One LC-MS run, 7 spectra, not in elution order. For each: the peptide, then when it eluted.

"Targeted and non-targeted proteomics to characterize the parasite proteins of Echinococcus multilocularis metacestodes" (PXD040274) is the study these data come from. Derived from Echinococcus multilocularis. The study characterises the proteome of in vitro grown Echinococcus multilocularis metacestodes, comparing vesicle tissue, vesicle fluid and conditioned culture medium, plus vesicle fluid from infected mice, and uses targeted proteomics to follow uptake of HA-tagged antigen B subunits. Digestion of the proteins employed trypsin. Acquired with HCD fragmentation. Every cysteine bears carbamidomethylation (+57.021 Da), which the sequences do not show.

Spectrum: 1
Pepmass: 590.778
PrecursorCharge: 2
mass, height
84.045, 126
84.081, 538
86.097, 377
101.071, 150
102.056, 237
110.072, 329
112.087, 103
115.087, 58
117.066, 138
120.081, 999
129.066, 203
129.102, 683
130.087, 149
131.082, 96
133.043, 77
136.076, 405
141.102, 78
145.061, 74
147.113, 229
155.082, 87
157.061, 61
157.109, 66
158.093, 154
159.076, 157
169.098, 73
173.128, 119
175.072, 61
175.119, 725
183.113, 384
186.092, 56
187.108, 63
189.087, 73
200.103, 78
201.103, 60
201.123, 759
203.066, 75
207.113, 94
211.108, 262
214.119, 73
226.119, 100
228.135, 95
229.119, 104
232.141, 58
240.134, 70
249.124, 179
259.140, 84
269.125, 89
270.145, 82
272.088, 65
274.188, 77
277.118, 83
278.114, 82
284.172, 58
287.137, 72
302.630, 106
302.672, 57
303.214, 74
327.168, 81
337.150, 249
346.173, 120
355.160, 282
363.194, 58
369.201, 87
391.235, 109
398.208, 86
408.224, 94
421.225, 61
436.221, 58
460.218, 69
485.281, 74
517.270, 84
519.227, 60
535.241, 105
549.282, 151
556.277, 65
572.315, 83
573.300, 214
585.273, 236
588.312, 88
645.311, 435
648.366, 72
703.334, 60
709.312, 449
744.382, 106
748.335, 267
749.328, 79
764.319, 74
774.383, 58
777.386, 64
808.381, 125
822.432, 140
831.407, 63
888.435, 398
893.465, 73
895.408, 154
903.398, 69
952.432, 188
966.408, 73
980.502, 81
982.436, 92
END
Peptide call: EVGSVCQM[Oxidation]VR
Assignment confidence: confident
Could also be: -
Fragment annotation:
y(1) 175.119
y(2) 274.188
y(3) 421.225
y(4) 549.282
y(5) 709.312
y(5)++ 355.160
y(6) 808.381
y(7) 895.408
y(8) 952.432
b(2) 229.119
y(1)-H2O 157.109
y(1)-NH3 158.093
y(4)-CH4SO 485.281
y(5)-CH4SO 645.311
y(6)-CH4SO 744.382
y(8)-CH4SO 888.435
b(2)-H2O 211.108
a(1) 102.056
a(2) 201.123
E-H2O immonium 84.045
Q immonium 101.071
R-NH3 immonium 112.087
C(cam) immonium 133.043
Recorded at 17.4 min

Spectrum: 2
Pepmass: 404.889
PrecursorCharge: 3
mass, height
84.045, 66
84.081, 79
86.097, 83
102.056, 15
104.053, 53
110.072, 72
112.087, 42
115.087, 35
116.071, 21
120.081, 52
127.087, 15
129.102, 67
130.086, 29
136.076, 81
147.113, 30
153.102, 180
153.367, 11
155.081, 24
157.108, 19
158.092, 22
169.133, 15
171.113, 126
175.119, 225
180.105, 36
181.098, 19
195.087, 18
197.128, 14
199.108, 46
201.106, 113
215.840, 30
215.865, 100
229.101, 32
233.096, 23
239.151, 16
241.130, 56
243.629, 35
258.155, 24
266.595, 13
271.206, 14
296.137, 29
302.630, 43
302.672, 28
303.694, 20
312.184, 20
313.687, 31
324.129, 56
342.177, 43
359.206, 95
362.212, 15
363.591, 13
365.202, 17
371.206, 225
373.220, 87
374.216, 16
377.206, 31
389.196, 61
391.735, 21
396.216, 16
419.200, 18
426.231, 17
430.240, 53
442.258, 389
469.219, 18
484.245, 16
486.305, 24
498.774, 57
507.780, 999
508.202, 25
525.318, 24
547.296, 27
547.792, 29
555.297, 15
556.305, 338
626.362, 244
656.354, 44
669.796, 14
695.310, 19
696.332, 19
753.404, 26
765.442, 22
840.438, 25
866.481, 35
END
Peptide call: TPMTRPVAPSR
Assignment confidence: confident
Could also be: -
Fragment annotation:
y(1) 175.119
y(3) 359.206
y(3)++ 180.105
y(4) 430.240
y(6) 626.362
y(6)++ 313.687
y(7)++ 391.735
y(8)++ 442.258
y(9)++ 507.780
y(10)++ 556.305
y(10)+++ 371.206
b(2) 199.108
y(1)-H2O 157.108
y(1)-NH3 158.092
y(3)-NH3 342.177
y(7)-NH3 765.442
y(8)-NH3 866.481
y(9)-H2O++ 498.774
y(10)-H2O++ 547.296
y(10)-NH3++ 547.792
b(2)-H2O 181.098
a(2) 171.113
int(PV-CO) 169.133
int(PV) 197.128
int(PM-CO) 201.106
int(PM) 229.101
int(MT) 233.096
int(TR) 258.155
int(MTR) 389.196
M immonium 104.053
R-NH3 immonium 112.087
Recorded at 16.7 min

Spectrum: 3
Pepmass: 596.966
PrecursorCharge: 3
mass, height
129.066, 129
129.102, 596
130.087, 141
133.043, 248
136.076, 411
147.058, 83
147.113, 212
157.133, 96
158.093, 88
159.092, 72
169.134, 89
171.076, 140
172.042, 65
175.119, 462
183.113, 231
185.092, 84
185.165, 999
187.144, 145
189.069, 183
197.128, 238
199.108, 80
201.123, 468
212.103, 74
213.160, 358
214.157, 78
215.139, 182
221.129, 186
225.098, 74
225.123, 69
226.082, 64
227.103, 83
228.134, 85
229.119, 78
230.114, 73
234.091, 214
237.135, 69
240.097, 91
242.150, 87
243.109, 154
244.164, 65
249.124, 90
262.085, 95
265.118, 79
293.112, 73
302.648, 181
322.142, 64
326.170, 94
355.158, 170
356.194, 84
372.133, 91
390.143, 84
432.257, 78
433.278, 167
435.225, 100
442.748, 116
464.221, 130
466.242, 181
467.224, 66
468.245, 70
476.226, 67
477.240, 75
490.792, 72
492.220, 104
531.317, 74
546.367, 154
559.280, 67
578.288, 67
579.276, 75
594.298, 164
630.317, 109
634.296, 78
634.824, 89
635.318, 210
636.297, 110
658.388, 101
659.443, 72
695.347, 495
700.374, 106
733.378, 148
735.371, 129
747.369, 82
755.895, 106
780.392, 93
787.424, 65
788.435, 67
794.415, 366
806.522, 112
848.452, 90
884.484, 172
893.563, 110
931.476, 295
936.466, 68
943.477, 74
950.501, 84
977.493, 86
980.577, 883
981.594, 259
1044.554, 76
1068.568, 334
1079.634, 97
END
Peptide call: CTQIQNLHVTGNTFR
Assignment confidence: confident
Could also be: -
Fragment annotation:
y(1) 175.119
y(5) 594.298
y(6) 695.347
y(7) 794.415
y(8) 931.476
y(8)++ 466.242
y(9) 1044.554
y(12)++ 700.374
b(2) 262.085
b(3) 390.143
y(1)-NH3 158.093
y(11)-H2O++ 634.824
y(11)-NH3++ 635.318
y(13)-NH3++ 755.895
b(3)-H2O 372.133
a(1) 133.043
a(2) 234.091
int(IQN) 356.194
Recorded at 26.6 min

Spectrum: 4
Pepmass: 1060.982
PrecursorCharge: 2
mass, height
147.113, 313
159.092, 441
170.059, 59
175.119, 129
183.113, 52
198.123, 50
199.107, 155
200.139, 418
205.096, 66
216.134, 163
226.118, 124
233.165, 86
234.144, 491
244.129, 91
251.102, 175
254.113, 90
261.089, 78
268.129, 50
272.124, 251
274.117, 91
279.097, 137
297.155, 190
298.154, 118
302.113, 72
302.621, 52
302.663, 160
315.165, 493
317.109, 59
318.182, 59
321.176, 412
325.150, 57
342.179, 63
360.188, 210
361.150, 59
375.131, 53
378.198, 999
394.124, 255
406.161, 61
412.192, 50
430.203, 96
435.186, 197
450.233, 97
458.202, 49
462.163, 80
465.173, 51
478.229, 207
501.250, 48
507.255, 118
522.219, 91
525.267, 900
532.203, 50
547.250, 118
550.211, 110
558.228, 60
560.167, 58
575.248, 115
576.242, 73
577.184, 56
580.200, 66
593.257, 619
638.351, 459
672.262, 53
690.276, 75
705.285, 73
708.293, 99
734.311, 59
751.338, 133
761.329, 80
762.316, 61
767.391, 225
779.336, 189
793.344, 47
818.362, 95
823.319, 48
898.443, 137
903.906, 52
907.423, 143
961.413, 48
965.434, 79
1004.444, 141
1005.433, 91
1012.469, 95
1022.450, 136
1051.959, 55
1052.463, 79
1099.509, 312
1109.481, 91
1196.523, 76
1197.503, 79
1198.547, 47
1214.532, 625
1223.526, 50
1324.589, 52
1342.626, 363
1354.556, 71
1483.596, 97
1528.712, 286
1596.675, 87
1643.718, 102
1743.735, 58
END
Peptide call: AKDYDWKDSNMELFGSSK
Assignment confidence: confident
Could also be: -
Fragment annotation:
y(1) 147.113
y(2) 234.144
y(3) 321.176
y(4) 378.198
y(5) 525.267
y(6) 638.351
y(7) 767.391
y(8) 898.443
y(9) 1012.469
y(10) 1099.509
y(11) 1214.532
y(12) 1342.626
y(13) 1528.712
y(14) 1643.718
y(15)++ 903.906
y(16)++ 961.413
b(2) 200.139
b(3) 315.165
b(4) 478.229
b(5) 593.257
b(6) 779.336
b(7) 907.423
b(8) 1022.450
b(9) 1109.481
b(10) 1223.526
b(11) 1354.556
b(12) 1483.596
b(13) 1596.675
b(14) 1743.735
y(2)-H2O 216.134
y(4)-H2O 360.188
y(5)-H2O 507.255
y(11)-H2O 1196.523
y(11)-NH3 1197.503
b(2)-NH3 183.113
b(3)-H2O 297.155
b(5)-H2O 575.248
b(6)-H2O 761.329
b(6)-NH3 762.316
b(8)-H2O 1004.444
b(8)-NH3 1005.433
a(4) 450.233
a(6) 751.338
precursor-H2O++ 1051.959
precursor-NH3++ 1052.463
int(FG) 205.096
int(KD) 244.129
int(DY-CO) 251.102
int(ME) 261.089
int(DW-CO) 274.117
int(DY) 279.097
int(DW) 302.113
int(DSN) 317.109
int(LFG) 318.182
int(NME) 375.131
int(DYD) 394.124
int(SNME) 462.163
int(YDW) 465.173
int(KDYD) 522.219
int(DYDW) 580.200
W immonium 159.092
Recorded at 30.5 min

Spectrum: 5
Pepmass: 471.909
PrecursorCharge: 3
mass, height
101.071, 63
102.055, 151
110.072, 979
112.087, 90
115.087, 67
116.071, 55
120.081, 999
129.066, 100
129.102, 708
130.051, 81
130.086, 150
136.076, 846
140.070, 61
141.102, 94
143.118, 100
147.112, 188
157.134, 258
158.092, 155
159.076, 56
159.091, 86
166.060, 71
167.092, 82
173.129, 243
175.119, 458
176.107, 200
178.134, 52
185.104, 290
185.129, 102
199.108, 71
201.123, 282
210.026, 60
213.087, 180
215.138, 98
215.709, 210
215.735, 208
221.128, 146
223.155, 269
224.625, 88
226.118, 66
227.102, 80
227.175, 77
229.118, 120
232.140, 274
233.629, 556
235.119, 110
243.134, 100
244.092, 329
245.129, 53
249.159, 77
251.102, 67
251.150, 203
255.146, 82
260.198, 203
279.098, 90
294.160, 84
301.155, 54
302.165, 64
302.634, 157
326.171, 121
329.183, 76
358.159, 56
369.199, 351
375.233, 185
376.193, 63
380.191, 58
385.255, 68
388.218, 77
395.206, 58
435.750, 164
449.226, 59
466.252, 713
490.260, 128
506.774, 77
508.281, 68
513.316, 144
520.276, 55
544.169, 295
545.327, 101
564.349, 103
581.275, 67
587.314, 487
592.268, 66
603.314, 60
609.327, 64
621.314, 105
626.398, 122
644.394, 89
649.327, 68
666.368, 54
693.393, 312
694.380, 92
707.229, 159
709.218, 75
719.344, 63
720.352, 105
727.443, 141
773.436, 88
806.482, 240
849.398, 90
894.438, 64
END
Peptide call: KYDIEALDPHGR
Assignment confidence: confident
Could also be: -
Fragment annotation:
y(1) 175.119
y(2) 232.140
y(3) 369.199
y(3)++ 185.104
y(4) 466.252
y(4)++ 233.629
y(5) 581.275
y(8) 894.438
b(4) 520.276
b(5) 649.327
b(6) 720.352
y(1)-NH3 158.092
y(4)-NH3 449.226
int(LDP) 326.171
int(DIE) 358.159
E immonium 102.055
H immonium 110.072
R-NH3 immonium 112.087
Y immonium 136.076
Recorded at 23.8 min

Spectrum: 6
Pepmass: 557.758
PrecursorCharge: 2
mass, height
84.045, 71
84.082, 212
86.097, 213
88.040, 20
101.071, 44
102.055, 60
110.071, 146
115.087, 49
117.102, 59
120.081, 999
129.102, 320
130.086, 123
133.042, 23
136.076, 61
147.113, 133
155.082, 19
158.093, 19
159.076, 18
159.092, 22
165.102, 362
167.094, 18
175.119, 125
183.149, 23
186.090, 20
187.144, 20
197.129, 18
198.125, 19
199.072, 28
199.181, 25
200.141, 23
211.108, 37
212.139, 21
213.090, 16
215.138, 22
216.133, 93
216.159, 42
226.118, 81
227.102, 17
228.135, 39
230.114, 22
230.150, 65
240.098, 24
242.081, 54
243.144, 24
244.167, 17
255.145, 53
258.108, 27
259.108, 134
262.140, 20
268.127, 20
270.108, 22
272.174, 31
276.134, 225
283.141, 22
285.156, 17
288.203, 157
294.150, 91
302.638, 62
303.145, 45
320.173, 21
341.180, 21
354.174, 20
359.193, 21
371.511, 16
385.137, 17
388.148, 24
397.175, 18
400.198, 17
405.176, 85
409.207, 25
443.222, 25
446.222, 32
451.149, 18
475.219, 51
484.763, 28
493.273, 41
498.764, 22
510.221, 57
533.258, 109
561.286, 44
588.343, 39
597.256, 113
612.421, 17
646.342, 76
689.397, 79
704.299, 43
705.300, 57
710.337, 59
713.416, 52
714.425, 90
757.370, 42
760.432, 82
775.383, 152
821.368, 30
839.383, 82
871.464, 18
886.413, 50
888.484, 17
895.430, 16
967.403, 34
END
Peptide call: FQEISSEM[Oxidation]K
Assignment confidence: confident
Could also be: -
Fragment annotation:
y(1) 147.113
y(2) 294.150
y(4) 510.221
y(5) 597.256
y(6) 710.337
y(7) 839.383
b(2) 276.134
b(3) 405.176
b(7) 821.368
y(1)-H2O 129.102
y(1)-NH3 130.086
y(2)-CH4SO 230.150
y(3)-CH4SO 359.193
y(4)-CH4SO 446.222
y(5)-CH4SO 533.258
y(6)-CH4SO 646.342
y(7)-CH4SO 775.383
y(8)-H2O++ 475.219
b(2)-NH3 259.108
b(3)-NH3 388.148
int(SSEM[Oxidation]) 451.149
E-H2O immonium 84.045
K-NH3 immonium 84.082
L/I immonium 86.097
Q immonium 101.071
E immonium 102.055
F immonium 120.081
Recorded at 17.6 min

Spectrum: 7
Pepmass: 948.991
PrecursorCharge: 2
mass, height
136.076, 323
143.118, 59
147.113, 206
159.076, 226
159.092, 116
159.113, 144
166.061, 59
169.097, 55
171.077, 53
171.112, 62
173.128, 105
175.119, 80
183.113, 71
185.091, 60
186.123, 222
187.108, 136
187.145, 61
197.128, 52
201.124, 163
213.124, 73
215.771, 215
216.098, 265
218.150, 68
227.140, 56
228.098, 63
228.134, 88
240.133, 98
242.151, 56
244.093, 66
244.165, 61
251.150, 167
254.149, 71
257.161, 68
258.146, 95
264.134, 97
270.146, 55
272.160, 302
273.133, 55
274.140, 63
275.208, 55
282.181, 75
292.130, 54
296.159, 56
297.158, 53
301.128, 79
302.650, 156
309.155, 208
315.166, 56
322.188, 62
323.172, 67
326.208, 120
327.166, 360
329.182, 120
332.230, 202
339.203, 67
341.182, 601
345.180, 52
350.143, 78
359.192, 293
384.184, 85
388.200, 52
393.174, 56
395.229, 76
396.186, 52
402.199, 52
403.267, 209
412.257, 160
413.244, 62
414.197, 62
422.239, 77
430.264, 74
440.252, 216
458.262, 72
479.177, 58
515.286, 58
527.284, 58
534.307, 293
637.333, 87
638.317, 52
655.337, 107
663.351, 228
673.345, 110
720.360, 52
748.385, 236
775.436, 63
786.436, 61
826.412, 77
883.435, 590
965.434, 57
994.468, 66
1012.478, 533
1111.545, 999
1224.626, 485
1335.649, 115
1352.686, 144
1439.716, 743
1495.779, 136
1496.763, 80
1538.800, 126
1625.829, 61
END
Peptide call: TGLSVSQIVEGYEMAGKK
Assignment confidence: confident
Could also be: -
Fragment annotation:
y(1) 147.113
y(2) 275.208
y(3) 332.230
y(4) 403.267
y(5) 534.307
y(6) 663.351
y(7) 826.412
y(8) 883.435
y(9) 1012.478
y(10) 1111.545
y(11) 1224.626
y(12) 1352.686
y(13) 1439.716
y(13)++ 720.360
y(14) 1538.800
y(15) 1625.829
b(2) 159.076
b(3) 272.160
b(4) 359.192
b(5) 458.262
b(7) 673.345
b(8) 786.436
y(9)-H2O 994.468
b(3)-H2O 254.149
b(4)-H2O 341.182
b(5)-H2O 440.252
b(6)-H2O 527.284
b(7)-H2O 655.337
a(3) 244.165
a(5) 430.264
int(GL-CO) 143.118
int(SV-CO) 159.113
int(SV-H2O) 169.097
int(GL) 171.112
int(LS-CO) 173.128
int(LS-H2O) 183.113
int(GK) 186.123
int(SV) 187.108
int(LS) 201.124
int(SQ) 216.098
int(GLS-H2O) 240.133
int(QI) 242.151
int(AGK) 257.161
int(GLS) 258.146
int(SVS) 274.140
int(VSQ-H2O) 297.158
int(VSQ) 315.166
int(SQI) 329.182
int(MAGK) 388.200
int(SVSQ) 402.199
int(EGYE) 479.177
Y immonium 136.076
Recorded at 38.0 min